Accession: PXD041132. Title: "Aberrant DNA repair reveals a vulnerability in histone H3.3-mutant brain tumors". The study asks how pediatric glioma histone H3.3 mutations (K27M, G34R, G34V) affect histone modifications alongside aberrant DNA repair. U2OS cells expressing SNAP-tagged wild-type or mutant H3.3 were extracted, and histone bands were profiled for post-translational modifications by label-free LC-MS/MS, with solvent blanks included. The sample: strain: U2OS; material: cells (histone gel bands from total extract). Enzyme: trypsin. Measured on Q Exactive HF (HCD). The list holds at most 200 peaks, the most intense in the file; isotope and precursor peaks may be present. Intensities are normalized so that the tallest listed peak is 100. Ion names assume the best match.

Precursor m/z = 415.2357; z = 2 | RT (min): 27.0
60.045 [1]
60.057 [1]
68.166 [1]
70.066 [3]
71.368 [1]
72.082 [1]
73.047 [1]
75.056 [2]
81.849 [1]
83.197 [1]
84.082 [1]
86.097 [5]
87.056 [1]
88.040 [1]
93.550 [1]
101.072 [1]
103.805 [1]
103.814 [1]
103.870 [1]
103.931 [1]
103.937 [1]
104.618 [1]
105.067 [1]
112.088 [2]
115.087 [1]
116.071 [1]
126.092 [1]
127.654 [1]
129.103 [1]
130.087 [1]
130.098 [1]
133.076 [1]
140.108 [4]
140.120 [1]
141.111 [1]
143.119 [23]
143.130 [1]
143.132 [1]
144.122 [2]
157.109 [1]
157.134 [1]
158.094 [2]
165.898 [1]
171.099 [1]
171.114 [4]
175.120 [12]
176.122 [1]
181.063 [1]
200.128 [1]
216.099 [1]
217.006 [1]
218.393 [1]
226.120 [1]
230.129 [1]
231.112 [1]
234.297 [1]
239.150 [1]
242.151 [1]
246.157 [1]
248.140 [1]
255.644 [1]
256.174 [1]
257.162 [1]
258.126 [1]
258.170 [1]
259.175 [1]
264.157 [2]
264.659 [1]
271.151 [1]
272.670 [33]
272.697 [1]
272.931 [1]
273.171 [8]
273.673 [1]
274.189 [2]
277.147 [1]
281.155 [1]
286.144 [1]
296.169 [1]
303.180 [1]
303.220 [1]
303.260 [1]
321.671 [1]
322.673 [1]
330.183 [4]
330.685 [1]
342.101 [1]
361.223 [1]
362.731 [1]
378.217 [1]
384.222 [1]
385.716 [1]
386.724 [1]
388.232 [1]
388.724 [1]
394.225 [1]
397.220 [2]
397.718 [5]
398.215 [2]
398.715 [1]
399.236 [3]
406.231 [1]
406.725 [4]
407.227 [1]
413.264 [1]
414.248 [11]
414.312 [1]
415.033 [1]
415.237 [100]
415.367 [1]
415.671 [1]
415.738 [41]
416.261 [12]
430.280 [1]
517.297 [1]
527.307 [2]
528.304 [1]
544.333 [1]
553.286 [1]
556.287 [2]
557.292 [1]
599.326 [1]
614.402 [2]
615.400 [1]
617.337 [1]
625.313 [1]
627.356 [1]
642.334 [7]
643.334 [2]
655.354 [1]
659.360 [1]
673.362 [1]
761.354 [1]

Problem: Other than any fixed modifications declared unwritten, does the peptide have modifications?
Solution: Nope.

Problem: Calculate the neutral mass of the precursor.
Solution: 828.457 Da, where the mass equals 2 times (m/z − 1.00728).

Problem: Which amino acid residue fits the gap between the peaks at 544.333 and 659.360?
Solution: Taking the difference yields 115.027, in agreement with aspartate (D), residue mass 115.027.

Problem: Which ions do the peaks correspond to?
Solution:
* 175.12 = y1 +R
* 274.19 = y2 +V
* 544.33 = y4 +NR
* 272.67 = y4^2
* 659.36 = y5 +D
* 330.18 = y5^2
* 386.72 = y6^2 +I
* 171.11 = b2 +GI
* 286.14 = b3 +D
* 556.29 = b5 +NR
* 655.35 = b6 +V
* 157.11 = y1-18
* 158.09 = y1-17
* 257.16 = y2-17
* 413.26 = y3-17
* 527.31 = y4-17
* 264.16 = y4-17^2
* 642.33 = y5-17
* 321.67 = y5-17^2
* 378.22 = y6-17^2
* 143.12 = a2
* 627.36 = a6
* 406.23 = p-18^2
* 406.73 = p-17^2
* 415.24 = p^2
* 271.15 = int(NR)
* 72.08 = V immonium
* 86.10 = L/I immonium
* 87.06 = N immonium
* 88.04 = D immonium
* 112.09 = R-17 immonium
* 144.12 = a2 isotope
* 176.12 = y1 isotope
* 264.66 = y4-17^2 isotope
* 273.17 = y4^2 isotope
* 273.67 = y4^2 2nd isotope
* 330.69 = y5^2 isotope
* 407.23 = p-17^2 isotope
* 415.74 = p^2 isotope
* 557.29 = b5 isotope
* 643.33 = y5-17 isotope

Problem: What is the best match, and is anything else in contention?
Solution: {"GIDNRVR": "highly likely"}

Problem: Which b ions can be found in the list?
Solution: b2, b3, b5 and b6.

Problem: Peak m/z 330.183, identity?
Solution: m/z 330.183 represents y5^2, namely the last 5 residues (DNRVR), charge 2+.

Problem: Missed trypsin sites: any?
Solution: 1 skipped, after R5.

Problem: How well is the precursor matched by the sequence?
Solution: The calculated m/z is 415.2356, so the error is +0.3 ppm.